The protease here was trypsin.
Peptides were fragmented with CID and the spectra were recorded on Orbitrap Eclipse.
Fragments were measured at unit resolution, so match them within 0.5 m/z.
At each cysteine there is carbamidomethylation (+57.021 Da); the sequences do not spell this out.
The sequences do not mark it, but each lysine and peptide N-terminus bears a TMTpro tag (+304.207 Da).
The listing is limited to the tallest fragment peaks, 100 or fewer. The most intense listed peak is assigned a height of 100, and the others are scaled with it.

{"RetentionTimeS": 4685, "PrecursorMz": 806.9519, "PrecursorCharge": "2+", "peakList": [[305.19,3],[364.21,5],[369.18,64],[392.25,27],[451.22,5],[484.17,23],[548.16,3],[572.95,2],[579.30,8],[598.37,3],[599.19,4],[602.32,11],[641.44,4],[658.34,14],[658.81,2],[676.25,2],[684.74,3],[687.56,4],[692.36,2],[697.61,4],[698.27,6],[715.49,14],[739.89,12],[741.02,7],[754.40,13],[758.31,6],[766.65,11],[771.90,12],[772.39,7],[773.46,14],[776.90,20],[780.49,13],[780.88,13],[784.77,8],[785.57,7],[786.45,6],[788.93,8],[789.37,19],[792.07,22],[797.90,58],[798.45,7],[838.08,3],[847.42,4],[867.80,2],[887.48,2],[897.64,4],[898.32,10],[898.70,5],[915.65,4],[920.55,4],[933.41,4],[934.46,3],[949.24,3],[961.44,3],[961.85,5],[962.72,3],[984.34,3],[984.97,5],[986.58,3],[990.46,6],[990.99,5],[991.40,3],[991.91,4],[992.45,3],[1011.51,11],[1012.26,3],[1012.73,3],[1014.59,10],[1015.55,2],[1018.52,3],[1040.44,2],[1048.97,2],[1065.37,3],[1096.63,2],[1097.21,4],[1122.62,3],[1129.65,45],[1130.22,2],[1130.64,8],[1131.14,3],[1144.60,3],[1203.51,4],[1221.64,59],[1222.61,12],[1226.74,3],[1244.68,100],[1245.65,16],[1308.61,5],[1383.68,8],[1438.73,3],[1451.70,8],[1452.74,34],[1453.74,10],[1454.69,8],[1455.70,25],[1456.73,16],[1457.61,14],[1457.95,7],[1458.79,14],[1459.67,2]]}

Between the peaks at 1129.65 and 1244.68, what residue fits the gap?
A difference of 115.03 is observed; it matches aspartate (D), residue mass 115.03.

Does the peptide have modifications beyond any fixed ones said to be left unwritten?
Modifications to report: none.

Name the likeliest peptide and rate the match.
SPLLSLVDDHGR (high)

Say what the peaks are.
364.21,a1
369.18,y3
392.25,b1
484.17,y4
599.19,y5
602.32,b3
698.27,y6
715.49,b4
797.90,prec-H2O++
897.64,b6-H2O
898.32,y8
915.65,b6
1011.51,y9
1014.59,b7
1015.55,b7 13C
1129.65,b8
1221.64,y11
1222.61,y11 13C
1226.74,b9-H2O
1244.68,b9
1245.65,b9 13C
1438.73,b11

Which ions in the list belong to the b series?
b1, b3, b4, b6, b7, b8, b9 and b11.

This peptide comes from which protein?
Putative ATP-binding protein (KY5_5277c, A0A291QFS6), residues 37 to 48.

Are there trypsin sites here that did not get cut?
Zero missed sites.